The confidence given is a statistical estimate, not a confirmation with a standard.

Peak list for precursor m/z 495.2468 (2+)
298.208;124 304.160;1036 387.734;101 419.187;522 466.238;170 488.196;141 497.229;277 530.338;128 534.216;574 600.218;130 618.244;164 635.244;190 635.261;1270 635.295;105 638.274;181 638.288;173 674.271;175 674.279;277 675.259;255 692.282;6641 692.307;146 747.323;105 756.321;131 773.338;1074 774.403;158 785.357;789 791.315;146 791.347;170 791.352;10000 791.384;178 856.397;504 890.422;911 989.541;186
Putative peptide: VVVGTDDER (firm)
Molecular formula: C40H68N12O17
Calculated mass: 988.4825 Da
Mass error: -3.5 ppm
Matched intensity: 83%
Neutral mass: 988.479 Da
Fragment annotation: 298.208 is b3, 304.160 is y2, 419.187 is y3, 534.216 is y4, 635.261 is y5, 674.271 is y6-H2O, 675.259 is y6-NH3, 692.282 is y6, 773.338 is y7-H2O, 791.352 is y7, 890.422 is y8

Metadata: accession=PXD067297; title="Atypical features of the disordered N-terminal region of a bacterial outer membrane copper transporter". Sample from Caulobacter vibrioides NA1000. Conditions of this sample: strain: NA1000; medium: PYE. Proteins were digested with trypsin. The instrument in this experiment was timsTOF Pro.